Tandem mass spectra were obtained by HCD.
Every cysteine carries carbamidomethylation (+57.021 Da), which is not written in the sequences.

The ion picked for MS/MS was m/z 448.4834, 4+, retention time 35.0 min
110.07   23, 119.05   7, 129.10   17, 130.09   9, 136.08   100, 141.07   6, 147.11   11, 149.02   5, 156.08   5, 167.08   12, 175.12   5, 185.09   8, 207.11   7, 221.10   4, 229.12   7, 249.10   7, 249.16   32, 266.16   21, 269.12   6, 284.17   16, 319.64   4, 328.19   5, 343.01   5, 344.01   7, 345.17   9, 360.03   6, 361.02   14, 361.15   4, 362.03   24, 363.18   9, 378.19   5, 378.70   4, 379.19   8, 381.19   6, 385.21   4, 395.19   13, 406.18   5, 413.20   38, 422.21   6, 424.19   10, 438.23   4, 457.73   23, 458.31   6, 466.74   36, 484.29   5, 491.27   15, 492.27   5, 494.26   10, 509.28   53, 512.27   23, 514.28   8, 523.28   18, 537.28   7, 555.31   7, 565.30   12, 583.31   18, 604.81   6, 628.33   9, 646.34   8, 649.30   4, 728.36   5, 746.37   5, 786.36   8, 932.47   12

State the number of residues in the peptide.
The peptide is 16 residues long.

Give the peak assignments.
147.11 → y(1)+
284.17 → y(2)+
509.28 → y(4)+
646.34 → y(5)+
438.23 → y(7)++
932.47 → y(8)+
466.74 → y(8)++
523.28 → y(9)++
604.81 → y(10)++
565.30 → y(15)+++
185.09 → b(2)+
413.20 → b(4)+
512.27 → b(5)+
583.31 → b(6)+
746.37 → b(7)+
129.10 → y(1)-H2O+
130.09 → y(1)-NH3+
491.27 → y(4)-H2O+
379.19 → y(6)-NH3++
457.73 → y(8)-H2O++
514.28 → y(9)-H2O++
167.08 → b(2)-H2O+
395.19 → b(4)-H2O+
494.26 → b(5)-H2O+
728.36 → b(7)-H2O+
385.21 → a(4)+
555.31 → a(6)+
229.12 → int(VE)
328.19 → int(VEV)
363.18 → int(QHP)
424.19 → int(GTQH)
110.07 → imm. H
136.08 → imm. Y

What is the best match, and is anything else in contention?
PSVEVAYIGTQHPQHK (near certain)